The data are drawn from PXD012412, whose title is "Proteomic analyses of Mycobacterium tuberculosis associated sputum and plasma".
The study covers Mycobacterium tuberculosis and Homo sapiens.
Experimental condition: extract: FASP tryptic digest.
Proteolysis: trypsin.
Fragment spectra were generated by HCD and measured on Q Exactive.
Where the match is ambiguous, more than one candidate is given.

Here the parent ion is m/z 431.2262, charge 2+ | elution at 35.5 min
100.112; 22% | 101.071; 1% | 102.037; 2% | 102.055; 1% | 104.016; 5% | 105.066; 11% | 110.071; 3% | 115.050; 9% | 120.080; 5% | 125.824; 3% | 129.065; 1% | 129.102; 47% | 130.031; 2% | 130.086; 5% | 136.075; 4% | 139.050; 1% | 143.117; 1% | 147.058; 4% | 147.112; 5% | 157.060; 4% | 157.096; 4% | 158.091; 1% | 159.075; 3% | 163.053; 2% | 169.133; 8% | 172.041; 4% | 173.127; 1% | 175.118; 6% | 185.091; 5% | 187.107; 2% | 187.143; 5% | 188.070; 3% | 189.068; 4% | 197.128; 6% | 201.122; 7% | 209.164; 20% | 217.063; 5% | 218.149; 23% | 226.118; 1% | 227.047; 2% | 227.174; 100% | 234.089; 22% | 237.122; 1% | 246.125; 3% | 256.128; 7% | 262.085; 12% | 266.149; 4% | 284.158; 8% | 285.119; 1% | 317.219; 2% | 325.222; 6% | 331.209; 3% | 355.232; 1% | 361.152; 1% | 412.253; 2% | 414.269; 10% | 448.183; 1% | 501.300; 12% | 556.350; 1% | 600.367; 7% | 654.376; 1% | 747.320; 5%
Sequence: SC[+71.0371]VSPVKA [70%]
Precursor neutral mass: 860.438 Da
Ion assignments:
- y2, 218.149
- y3, 317.219
- y4, 414.269
- y5, 501.300
- y6, 600.367
- b2, 262.085
- b3, 361.152
- b4, 448.183
- y2-NH3, 201.122
- a2, 234.089
- int(VSP-H2O), 266.149
- int(VSP), 284.158
- int(PVK), 325.222
- int(SPVK), 412.253